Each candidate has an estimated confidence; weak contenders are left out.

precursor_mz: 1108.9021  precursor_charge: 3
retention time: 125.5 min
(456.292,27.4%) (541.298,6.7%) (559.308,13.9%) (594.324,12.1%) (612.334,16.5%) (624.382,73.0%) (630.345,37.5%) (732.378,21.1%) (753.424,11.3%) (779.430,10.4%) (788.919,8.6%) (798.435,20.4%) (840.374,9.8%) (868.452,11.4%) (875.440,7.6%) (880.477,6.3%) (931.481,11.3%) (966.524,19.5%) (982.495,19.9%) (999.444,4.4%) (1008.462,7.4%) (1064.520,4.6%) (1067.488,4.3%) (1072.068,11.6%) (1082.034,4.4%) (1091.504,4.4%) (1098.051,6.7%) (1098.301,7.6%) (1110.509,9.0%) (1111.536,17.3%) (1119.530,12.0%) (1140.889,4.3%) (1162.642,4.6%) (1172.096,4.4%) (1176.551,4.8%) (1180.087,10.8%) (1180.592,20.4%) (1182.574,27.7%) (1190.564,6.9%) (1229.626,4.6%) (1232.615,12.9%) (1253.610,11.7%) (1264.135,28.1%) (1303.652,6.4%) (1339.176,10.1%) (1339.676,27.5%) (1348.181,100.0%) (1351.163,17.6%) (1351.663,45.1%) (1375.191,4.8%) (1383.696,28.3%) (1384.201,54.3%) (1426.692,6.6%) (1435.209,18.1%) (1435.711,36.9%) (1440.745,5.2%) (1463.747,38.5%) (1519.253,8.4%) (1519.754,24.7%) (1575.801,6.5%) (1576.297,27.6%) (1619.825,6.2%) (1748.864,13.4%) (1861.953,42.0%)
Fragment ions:
  456.29 y4
  541.30 b6-H2O
  559.31 b6
  612.33 b7-H2O
  624.38 y6
  630.35 b7
  732.38 y14++
  753.42 y7
  788.92 y15++
  798.44 b9
  868.45 y8
  966.52 b11
  982.50 y9
  1082.03 y20++
  1111.54 y10
  1162.64 b13
  1180.09 y22++
  1180.59 y22++ M+1
  1182.57 y11
  1253.61 y12
  1264.14 y24++
  1339.18 y26-H2O++
  1339.68 y26-NH3++
  1348.18 y26++
  1375.19 y27-NH3++
  1383.70 y27++
  1384.20 y27++ M+1
  1463.75 y14
  1619.83 b17
  1748.86 b18
  1861.95 b19
What it could be:
1) SSLSALAPAPAPVEQEAELPLAAENDEPAPALR [high]
Elemental formula: C145H234N38O51; Precursor error: -1.2 ppm; Matched intensity: 67%; Bond coverage: 16 of 32; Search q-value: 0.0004; Protein match: Undifferentiated embryonic cell transcription factor 1 (Utf1, Q6J1H4); Taxon: Mus musculus; Precursor neutral mass: 3323.684 Da; Residues whose order the peaks leave open: S1-L6, P8-A9, P10-A11, P12-V13, E14-A17, P20-L21, P28-A29, P30-R33

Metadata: The sample material stems from Mus musculus. Sample details: strain: mouse embryonic stem cells; material: nuclear extract; treatment: DSSO cross-linking; extract: anti-ARID1A immunoprecipitation, high-pH reversed-phase fractionated. Protease for the digest: trypsin. Measured on Orbitrap Fusion Lumos (CID).